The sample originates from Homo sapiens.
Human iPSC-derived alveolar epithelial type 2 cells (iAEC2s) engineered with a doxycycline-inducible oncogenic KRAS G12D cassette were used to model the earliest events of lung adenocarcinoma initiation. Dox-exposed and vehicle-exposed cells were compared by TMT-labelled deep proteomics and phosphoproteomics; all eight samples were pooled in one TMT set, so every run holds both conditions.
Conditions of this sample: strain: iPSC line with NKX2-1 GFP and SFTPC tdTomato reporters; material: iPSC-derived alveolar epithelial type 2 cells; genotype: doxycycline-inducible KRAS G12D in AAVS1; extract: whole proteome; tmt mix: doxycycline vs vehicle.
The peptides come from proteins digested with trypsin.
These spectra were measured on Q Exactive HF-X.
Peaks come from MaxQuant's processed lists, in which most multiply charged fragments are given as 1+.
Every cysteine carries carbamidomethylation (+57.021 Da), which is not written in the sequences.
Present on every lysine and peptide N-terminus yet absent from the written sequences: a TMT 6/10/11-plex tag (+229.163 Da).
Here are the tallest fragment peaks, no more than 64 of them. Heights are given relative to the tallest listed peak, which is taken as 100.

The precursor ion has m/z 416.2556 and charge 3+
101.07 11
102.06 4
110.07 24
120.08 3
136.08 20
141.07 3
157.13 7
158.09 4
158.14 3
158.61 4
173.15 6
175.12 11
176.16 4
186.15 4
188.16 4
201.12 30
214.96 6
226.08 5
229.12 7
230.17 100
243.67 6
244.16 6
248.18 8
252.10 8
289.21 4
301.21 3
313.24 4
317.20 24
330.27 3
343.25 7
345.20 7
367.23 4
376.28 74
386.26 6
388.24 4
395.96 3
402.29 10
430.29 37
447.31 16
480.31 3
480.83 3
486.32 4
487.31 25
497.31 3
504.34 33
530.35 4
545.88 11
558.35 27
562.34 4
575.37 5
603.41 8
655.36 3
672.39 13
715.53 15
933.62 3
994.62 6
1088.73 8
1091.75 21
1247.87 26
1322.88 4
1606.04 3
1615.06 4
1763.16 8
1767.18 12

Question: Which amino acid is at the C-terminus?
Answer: K (lysine).

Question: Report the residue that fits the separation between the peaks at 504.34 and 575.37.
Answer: The observed gap, 71.03, agrees with the residue mass of alanine (A), 71.04.

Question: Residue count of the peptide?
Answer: Peptide length = 7 residues.

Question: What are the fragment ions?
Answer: 101.07 Imm-Q | 230.17 intact tag | 244.16 y2-NH3++ | 289.21 a1 | 317.20 b1 | 376.28 y1 | 402.29 a2 | 430.29 b2 | 486.32 y2-H2O | 487.31 y2-NH3 | 504.34 y2 | 530.35 a3 | 558.35 b3 | 575.37 y3 | 655.36 b4-NH3 | 672.39 b4

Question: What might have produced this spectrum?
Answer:
1. SLQNAQK	99%

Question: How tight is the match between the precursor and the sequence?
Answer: The expected m/z is 416.2555, making the error +0.2 ppm.

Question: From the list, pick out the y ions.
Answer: y1, y2 and y3.

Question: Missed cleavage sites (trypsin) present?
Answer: None were missed.

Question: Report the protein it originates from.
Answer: Structural maintenance of chromosomes protein 1A (SMC1A, Q14683), residues 318 to 324.